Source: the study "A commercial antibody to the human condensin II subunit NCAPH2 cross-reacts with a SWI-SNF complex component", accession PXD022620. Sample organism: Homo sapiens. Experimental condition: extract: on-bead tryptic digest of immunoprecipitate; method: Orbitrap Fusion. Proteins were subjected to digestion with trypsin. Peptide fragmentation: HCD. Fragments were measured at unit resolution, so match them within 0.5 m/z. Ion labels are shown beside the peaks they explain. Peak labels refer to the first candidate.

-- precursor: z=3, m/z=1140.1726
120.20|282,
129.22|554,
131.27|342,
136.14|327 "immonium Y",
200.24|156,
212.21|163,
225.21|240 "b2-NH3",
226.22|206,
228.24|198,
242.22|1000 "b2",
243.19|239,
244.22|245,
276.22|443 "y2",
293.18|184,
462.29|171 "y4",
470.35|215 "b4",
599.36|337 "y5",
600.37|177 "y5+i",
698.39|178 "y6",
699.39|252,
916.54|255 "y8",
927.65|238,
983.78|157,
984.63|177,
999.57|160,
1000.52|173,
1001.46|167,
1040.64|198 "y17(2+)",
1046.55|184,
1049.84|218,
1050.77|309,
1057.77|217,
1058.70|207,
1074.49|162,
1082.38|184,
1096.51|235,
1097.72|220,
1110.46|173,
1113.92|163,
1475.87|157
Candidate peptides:
1. LQIDPVMAETLQMSQ(deam)DYYDMESMVHADTR: 0.45
2. LQIDPVMAETLQ(deam)MSQDYYDMESMVHADTR: 0.20
3. LQIDPVMAETLQMSQDYYDMESMVHADTR as its M+1 isotope: 0.10
Neutral mass: 3417.496 Da